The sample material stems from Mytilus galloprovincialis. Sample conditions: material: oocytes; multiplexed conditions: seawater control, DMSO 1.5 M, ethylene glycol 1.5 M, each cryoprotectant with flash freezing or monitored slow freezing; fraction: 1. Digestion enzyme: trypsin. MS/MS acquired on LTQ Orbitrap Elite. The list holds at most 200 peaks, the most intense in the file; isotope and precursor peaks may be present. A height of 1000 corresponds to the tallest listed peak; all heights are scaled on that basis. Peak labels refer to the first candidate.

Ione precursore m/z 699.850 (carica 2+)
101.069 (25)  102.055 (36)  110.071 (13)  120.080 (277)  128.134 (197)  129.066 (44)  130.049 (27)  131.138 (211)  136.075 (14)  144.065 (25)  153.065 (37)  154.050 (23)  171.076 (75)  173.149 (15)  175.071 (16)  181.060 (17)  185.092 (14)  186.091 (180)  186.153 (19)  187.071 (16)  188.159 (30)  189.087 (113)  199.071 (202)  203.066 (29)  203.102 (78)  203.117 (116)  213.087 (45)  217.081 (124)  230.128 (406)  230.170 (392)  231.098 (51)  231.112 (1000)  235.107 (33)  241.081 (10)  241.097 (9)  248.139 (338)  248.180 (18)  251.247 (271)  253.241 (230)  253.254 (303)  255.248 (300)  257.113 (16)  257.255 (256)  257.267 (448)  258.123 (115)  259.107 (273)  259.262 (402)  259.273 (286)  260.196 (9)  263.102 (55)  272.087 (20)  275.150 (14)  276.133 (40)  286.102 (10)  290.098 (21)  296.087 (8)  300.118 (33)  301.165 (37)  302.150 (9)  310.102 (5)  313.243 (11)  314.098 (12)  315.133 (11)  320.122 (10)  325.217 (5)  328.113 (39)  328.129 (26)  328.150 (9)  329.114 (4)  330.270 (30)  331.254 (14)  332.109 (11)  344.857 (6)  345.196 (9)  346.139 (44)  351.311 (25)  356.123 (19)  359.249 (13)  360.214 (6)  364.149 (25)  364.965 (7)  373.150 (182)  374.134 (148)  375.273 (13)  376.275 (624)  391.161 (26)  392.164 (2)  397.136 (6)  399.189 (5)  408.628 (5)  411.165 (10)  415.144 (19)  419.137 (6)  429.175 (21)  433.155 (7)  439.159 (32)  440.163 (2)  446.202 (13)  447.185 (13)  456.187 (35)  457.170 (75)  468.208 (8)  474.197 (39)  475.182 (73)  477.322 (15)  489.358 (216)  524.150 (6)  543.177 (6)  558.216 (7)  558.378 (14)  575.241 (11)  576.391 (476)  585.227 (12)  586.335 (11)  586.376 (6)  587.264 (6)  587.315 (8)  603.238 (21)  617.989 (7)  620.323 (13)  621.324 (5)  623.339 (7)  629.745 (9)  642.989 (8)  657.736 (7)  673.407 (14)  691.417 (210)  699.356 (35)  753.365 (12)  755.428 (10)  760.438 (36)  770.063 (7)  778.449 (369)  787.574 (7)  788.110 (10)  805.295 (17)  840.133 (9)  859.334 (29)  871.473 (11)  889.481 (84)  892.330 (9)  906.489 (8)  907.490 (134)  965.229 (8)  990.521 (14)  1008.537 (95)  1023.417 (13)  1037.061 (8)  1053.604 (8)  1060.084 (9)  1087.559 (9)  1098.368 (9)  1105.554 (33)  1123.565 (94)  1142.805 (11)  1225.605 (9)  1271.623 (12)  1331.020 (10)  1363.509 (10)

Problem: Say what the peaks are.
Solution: 376.28 is y1, 489.36 is y2, 576.39 is y3, 691.42 is y4, 778.45 is y5, 907.49 is y6, 1008.54 is y7, 1123.57 is y8, 276.13 is b2, 391.16 is b3, 1023.42 is b9, 359.25 is y1-NH3, 558.38 is y3-H2O, 673.41 is y4-H2O, 760.44 is y5-H2O, 889.48 is y6-H2O, 990.52 is y7-H2O, 1105.55 is y8-H2O, 258.12 is b2-H2O, 259.11 is b2-NH3, 373.15 is b3-H2O, 374.13 is b3-NH3, 474.20 is b4-H2O, 475.18 is b4-NH3, 603.24 is b5-H2O, 805.30 is b7-H2O, 892.33 is b8-H2O, 101.07 is a1, 248.14 is a2, 272.09 is int SDS-H2O, 290.10 is int SDS, 314.10 is int ESD-H2O, 332.11 is int ESD, 346.14 is int FDT-H2O, 364.15 is int FDT, 419.14 is int ESDS, 433.16 is int DTES, 102.06 is imm. E, 120.08 is imm. F, 230.17 is intact tag, 128.13 is reporter, 131.14 is reporter, 392.16 is b3 isotope

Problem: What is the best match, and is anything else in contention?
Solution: {"QFDTESDSLK[TMT6plex]": "high"}

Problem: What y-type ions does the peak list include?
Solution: y1, y2, y3, y4, y5, y6, y7 and y8.

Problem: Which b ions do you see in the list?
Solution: b2, b3 and b9.